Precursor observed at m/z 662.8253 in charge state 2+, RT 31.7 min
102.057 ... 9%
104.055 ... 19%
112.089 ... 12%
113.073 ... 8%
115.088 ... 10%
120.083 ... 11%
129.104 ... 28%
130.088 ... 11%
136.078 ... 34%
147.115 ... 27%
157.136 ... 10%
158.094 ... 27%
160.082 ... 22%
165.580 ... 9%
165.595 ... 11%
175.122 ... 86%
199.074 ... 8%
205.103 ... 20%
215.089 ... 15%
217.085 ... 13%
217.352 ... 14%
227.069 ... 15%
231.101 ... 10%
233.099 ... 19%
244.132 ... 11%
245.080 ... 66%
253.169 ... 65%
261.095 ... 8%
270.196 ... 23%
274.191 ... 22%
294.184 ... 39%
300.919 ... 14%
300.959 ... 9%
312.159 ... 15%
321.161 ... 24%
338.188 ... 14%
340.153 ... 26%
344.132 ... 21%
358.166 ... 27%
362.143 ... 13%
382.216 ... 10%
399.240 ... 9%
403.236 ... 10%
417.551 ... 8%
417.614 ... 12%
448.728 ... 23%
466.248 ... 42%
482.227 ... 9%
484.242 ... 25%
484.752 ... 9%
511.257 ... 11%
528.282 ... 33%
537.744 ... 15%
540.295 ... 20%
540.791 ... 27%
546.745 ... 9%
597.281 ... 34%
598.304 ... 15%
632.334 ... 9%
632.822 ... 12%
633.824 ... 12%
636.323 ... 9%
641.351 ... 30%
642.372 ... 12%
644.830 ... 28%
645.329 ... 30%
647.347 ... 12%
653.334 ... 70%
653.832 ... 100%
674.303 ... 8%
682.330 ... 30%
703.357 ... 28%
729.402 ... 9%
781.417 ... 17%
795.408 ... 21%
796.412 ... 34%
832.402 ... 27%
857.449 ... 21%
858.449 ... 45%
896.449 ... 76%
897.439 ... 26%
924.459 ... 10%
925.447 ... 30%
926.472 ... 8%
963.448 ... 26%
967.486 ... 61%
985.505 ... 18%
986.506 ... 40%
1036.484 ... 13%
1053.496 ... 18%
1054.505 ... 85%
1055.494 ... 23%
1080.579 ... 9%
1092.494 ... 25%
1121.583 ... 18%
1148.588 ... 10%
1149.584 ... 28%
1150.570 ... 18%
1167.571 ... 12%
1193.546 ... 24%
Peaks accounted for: 147.115 (y1) | 294.184 (y2) | 781.417 (y6) | 896.449 (y7) | 448.728 (y7²⁺) | 967.486 (y8) | 484.242 (y8²⁺) | 1080.579 (y9) | 540.791 (y9²⁺) | 598.304 (y10²⁺) | 245.080 (b2) | 358.166 (b3) | 129.104 (y1-H2O) | 130.088 (y1-NH3) | 227.069 (b2-H2O) | 340.153 (b3-H2O) | 102.057 (a1) | 217.085 (a2) | 120.083 (Imm-F)
Putative peptide: EDLAN[+0.9840]KTEEFK (0.99)
Molecular formula: C57H89N13O23
Precursor error: +12.5 ppm
Bond coverage: 7 of 10
Protein match: YtxH domain-containing protein (RAK27_06805, A0AAW9K207)
Protein positions: 35-45
Observed mass: 1323.636 Da

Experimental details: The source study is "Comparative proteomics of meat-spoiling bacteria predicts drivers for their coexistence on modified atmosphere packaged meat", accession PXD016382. Sample conditions: material: bacterial cells; medium: meat simulation medium; time: exponential growth phase. The protease here was trypsin. Precursors were fragmented using HCD; instrument: Q Exactive HF-X.